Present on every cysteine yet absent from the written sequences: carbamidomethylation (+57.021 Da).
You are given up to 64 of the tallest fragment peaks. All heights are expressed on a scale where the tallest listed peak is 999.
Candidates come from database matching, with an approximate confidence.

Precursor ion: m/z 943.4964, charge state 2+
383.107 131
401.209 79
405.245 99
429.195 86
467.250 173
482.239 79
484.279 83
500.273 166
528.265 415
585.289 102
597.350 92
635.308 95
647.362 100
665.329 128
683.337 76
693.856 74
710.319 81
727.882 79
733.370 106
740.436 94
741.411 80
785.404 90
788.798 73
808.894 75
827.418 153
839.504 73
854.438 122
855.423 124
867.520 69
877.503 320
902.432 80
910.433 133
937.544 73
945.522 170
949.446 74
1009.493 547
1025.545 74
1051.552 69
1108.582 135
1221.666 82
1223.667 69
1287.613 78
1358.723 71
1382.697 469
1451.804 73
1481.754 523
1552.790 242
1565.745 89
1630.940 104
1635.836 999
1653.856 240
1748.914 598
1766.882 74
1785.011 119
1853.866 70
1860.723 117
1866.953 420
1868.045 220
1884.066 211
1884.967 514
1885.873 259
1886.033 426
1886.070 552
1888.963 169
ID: GIEEVGPNNVPYIVATIT [firm]
Modified residues: none; Formula: C85H136N20O28; Theoretical neutral mass: 1884.9833 Da; Precursor error: -2.7 ppm; Explained intensity: 42%; Protein: Tryptophanase (tnaA, Q8XB34); Protein positions: 179-196; Species: Escherichia coli; Observed mass: 1884.978 Da; Stretches of unproven order: G1-E4, P7-N9, P11-I13, I17-T18
Interpreted peaks:
- b(16)-H2O, 1635.84
- b(17)-H2O, 1748.91
- b(10), 1009.49
- b(14), 1481.75
- b(13), 1382.70
- b(5), 528.27
- y(8), 877.50
- b(15), 1552.79
- b(16), 1653.86
- a(5), 500.27
- b(9), 910.43
- b(6), 585.29
- b(4), 429.20
- y(13), 1358.72

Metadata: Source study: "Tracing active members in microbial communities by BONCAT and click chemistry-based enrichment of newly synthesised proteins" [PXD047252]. The study's record names Saccharomyces cerevisiae and Escherichia coli str. K-12 substr. W3110. The study develops a workflow to enrich newly synthesised proteins labelled by BONCAT (azidohomoalanine) using click chemistry and streptavidin affinity capture for metaproteomics. It was tested on a mixture of AHA-labelled E. coli shifted from glucose to lactose and unlabelled yeast. It was then applied to a laboratory biogas reactor community shifted from glucose to ethanol. Digestion was done with trypsin. MS instrument: Bruker Daltonics timsTOF series.